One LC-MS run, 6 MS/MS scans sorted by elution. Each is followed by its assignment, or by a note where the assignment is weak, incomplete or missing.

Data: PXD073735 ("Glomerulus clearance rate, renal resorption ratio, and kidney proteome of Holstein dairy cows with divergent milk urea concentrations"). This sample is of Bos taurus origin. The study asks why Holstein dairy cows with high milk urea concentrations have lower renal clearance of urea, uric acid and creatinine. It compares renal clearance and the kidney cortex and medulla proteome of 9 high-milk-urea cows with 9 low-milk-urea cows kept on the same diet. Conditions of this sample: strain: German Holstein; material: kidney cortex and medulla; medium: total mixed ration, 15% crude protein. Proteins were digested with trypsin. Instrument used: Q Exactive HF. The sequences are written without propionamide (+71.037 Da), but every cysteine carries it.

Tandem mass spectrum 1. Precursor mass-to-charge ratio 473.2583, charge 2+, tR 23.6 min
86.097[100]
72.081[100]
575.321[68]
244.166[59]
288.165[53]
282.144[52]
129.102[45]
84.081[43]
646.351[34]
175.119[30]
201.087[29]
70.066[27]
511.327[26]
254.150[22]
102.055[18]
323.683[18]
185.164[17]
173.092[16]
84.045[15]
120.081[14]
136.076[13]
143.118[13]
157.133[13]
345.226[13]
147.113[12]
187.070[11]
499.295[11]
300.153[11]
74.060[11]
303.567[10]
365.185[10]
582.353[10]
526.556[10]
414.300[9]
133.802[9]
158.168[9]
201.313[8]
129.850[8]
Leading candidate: EAVAPIM(ox)AK, 65%
Neutral mass: 944.502 Da
Annotated peaks: imm(P) 70.066, imm(V) 72.081, imm(E-H2O) 84.045, imm(K-NH3) 84.081, imm(L/I) 86.097, a1 102.055, y1-H2O 129.102, y1 147.113, a2 173.092, b2 201.087, b3-H2O 282.144, y5 2+ 288.165, b3 300.153, y6 2+ 323.683, y3 365.185, y5-CH4SO 511.327, y5 575.321

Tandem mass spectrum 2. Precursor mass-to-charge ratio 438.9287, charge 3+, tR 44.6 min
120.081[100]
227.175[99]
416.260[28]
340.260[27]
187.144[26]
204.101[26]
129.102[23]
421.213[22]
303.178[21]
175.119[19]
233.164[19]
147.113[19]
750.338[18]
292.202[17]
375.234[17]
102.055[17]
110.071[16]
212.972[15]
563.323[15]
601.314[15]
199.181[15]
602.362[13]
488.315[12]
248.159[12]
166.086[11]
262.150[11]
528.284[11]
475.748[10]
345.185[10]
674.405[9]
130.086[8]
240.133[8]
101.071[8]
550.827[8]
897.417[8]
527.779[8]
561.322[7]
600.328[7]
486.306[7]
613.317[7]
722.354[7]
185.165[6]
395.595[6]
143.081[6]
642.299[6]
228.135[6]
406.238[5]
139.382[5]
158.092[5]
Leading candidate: TLKEQLNLLSR, 90%
Calculated monoisotopic mass: 1313.7667 Da | Backbone bonds with an ion: 7 of 10 | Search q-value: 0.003 | Neutral mass: 1313.764 Da
Annotated peaks: imm(Q) 101.071, imm(E) 102.055, y1-NH3 158.092, y1 175.119, a2 187.144, y2 262.150, y3 375.234, y4 488.315, y9 2+ 550.827, b5 600.328, y5 602.362

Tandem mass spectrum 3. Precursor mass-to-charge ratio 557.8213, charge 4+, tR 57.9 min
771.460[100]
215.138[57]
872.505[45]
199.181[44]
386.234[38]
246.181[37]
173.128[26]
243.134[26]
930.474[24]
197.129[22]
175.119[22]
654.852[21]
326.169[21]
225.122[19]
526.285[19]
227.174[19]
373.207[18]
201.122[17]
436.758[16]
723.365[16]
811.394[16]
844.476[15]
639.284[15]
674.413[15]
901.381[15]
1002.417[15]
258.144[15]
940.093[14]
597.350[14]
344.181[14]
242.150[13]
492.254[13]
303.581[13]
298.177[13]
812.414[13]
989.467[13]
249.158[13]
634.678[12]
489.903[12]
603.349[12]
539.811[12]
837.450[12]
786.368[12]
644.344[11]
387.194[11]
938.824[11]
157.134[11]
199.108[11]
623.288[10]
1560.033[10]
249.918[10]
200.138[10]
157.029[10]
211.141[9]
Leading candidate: KEIARLCGFAVPTPVVSITR, 75%
Neutral mass: 2227.256 Da
Annotated peaks: y1 175.119, b2 258.144, y7 2+ 386.234, y8 2+ 436.758, PVVSIT internal 597.350, y6 674.413, y7 771.460, y8 872.505

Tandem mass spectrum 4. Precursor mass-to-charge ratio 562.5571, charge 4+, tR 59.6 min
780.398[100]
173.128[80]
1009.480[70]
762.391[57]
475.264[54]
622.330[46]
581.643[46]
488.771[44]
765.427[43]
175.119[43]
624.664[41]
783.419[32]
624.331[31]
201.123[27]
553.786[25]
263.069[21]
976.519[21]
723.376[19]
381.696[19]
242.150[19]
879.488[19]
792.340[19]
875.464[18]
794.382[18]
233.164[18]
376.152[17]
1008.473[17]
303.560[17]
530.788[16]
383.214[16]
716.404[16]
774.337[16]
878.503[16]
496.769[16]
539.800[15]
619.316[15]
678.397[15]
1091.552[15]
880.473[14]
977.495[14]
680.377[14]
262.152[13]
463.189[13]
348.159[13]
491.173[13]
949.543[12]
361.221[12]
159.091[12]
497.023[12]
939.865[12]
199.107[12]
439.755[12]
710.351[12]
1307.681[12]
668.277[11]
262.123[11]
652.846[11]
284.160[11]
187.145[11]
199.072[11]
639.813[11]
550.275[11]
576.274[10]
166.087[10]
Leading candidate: unassigned
Neutral mass: 2246.199 Da
Part of the spectrum fits: TVM(ox)DIDTLGTFNVSR, 3+, precursor 562.28. Ions: y1 175.119, b2 201.123, y2 262.152, b3 348.159, y3 361.221, b4 463.189, y4 475.264, b5 576.274, y5 622.330, y6 723.376, y7 780.398, b7 792.340

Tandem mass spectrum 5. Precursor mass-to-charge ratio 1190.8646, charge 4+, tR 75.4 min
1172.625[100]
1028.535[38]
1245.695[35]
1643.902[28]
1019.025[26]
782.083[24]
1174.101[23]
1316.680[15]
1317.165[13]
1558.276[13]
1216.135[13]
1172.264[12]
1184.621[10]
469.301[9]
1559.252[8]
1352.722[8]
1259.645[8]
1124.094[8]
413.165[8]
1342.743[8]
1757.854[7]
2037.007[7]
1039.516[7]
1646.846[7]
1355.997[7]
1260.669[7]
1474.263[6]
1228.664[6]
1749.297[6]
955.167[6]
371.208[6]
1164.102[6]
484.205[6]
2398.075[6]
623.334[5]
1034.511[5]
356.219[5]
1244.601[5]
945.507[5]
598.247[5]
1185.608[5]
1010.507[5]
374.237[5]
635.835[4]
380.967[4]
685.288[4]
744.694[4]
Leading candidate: not identified
Neutral mass: 4759.429 Da

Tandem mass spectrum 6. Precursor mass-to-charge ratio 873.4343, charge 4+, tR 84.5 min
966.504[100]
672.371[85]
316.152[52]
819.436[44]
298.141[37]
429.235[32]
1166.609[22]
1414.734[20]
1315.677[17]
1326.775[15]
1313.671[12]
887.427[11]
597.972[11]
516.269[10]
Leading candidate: unassigned
Neutral mass: 3489.708 Da